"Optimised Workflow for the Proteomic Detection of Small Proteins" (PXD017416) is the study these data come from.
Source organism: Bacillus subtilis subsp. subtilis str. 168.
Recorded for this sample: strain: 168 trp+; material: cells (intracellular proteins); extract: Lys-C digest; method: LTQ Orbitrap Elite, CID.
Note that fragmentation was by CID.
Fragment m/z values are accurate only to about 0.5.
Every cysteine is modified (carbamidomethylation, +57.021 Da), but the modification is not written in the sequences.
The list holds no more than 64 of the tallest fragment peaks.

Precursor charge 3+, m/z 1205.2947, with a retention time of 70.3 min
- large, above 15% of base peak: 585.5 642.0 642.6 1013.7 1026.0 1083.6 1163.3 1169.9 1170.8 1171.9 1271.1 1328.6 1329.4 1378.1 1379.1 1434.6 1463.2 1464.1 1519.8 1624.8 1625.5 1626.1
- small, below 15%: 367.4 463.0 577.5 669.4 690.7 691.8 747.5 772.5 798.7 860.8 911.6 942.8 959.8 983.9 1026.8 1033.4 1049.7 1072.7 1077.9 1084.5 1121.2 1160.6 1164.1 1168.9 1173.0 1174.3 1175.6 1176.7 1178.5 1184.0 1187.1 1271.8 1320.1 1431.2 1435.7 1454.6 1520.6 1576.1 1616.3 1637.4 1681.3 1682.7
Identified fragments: [(772.5, "y(7)"), (1072.7, "y(10)"), (1169.9, "y(11)"), (585.5, "y(11)++"), (642.0, "y(12)++"), (691.8, "y(13)++"), (798.7, "y(15)++"), (1026.0, "y(19)++"), (1163.3, "y(21)++"), (1271.1, "y(23)++"), (1328.6, "y(24)++"), (1378.1, "y(25)++"), (1434.6, "y(26)++"), (1463.2, "y(27)++"), (1576.1, "y(29)++"), (1624.8, "y(30)++"), (1681.3, "y(31)++"), (1121.2, "y(31)+++"), (367.4, "b(3)"), (577.5, "b(5)"), (690.7, "b(6)"), (747.5, "b(7)"), (860.8, "b(8)"), (959.8, "b(9)"), (1175.6, "b(11)"), (1170.8, "y(11) M+1")]
Putative IDs:
1. [Delta:H(2)C(2)]-LNIPIIGIVDTNCDPDEIDVVIPANDDAIRAVK 75%
2. other 25%
Neutral mass: 3612.862 Da